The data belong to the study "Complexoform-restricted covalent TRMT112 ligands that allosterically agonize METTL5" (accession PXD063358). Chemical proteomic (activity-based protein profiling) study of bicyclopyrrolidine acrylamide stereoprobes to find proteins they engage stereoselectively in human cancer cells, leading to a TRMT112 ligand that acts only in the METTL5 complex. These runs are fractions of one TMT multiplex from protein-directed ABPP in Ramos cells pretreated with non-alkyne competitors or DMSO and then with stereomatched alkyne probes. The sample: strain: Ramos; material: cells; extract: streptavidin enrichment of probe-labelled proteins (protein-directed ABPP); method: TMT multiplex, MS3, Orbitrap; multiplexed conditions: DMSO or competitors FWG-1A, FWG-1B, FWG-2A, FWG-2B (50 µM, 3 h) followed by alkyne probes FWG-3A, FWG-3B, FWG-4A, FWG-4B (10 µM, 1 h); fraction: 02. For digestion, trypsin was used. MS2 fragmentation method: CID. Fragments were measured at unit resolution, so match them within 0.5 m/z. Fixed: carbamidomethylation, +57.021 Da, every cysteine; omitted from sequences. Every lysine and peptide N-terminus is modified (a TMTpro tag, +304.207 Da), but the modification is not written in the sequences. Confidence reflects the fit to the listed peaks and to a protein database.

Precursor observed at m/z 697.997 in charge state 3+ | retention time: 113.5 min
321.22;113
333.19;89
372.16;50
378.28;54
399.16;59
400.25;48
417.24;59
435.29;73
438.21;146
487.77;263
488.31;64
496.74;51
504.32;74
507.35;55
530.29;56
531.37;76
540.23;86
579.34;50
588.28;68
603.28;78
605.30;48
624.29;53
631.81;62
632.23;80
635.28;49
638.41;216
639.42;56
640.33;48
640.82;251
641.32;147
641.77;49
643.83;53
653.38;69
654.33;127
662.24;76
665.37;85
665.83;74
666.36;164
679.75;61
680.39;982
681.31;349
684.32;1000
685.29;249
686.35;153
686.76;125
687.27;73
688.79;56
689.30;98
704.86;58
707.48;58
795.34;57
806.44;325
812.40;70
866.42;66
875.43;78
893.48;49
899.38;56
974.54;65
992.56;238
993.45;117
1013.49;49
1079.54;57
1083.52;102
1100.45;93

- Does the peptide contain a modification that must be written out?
  No, there is none to report.

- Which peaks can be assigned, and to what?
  [(684.32, "y6"), (806.44, "b5"), (640.82, "b10++"), (685.29, "y6 isotope"), (992.56, "b7"), (666.36, "y6-H2O"), (993.45, "b7 isotope"), (1083.52, "y10-NH3"), (689.30, "b4-H2O"), (1100.45, "y10"), (540.23, "b8++"), (875.43, "b6-H2O"), (812.40, "y7"), (974.54, "b7-H2O"), (707.48, "b4"), (1079.54, "b8"), (899.38, "y8"), (507.35, "y9++"), (643.83, "y12++"), (372.16, "y3"), (1013.49, "y9"), (893.48, "b6")]

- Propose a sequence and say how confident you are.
  EESGVSVSNSQPTNESH (prob. 0.99)

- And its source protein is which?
  Equilibrative nucleoside transporter 1 (SLC29A1, Q99808), residues 264 to 280.

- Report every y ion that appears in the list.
  y3, y6, y7, y8, y9, y10 and y12.

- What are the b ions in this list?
  b4, b5, b6, b7, b8 and b10.